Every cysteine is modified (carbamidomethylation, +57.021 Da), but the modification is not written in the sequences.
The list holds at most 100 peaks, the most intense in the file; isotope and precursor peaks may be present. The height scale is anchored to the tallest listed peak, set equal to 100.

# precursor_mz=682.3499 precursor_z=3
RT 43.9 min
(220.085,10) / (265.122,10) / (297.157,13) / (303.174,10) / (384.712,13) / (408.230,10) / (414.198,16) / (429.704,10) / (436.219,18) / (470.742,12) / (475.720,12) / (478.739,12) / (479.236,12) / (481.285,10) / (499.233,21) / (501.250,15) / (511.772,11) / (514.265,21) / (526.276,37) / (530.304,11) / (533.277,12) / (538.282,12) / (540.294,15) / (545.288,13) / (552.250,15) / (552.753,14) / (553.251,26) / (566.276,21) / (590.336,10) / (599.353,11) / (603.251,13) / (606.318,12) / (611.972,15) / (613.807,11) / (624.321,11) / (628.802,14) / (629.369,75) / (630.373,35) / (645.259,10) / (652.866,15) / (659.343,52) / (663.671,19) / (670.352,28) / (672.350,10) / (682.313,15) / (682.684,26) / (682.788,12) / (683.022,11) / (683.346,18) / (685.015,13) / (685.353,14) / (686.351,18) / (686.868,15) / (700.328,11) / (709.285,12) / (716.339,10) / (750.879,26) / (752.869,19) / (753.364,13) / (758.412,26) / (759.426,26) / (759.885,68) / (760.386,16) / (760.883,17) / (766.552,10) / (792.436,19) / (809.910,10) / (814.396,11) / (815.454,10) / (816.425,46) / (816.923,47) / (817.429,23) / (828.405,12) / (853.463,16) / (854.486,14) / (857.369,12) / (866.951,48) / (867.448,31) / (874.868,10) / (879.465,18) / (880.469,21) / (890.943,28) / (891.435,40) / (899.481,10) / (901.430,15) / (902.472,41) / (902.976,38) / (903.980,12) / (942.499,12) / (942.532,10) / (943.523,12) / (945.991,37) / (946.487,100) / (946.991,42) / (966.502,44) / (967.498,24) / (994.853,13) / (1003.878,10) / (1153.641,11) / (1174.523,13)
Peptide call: IANDNESLVM[+15.9949]ALVENIQR, high, 90%
Mods: oxidation on M10; Elemental formula: C85H145N25O31S; Mass error: +1.0 ppm; Share of listed intensity explained: 15%; Cleavages seen: 8 of 17; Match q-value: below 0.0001; Residues the ladder does not order: I1-D4, N5-V9, N15-I16, Q17-R18
Fragment assignments:
- y5, 659.34
- y14(2+) M+1, 816.92
- y14(2+), 816.43
- y13-NH3(2+), 750.88
- y6, 758.41
- y14(2+) M+2, 817.43
- b4, 414.20
- y7-NH3, 854.49
- b11, 1174.52
- y9(2+), 545.29
- y4, 530.30
- y2, 303.17
- y8, 942.53

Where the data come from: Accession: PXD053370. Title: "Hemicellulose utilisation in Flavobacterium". Taxon: Flavobacterium sp. F52. Sample conditions: strain: DSM2064 (UW101); material: whole cells; medium: minimal A medium with glucose. Digestion: trypsin. Acquisition was done on Orbitrap Fusion.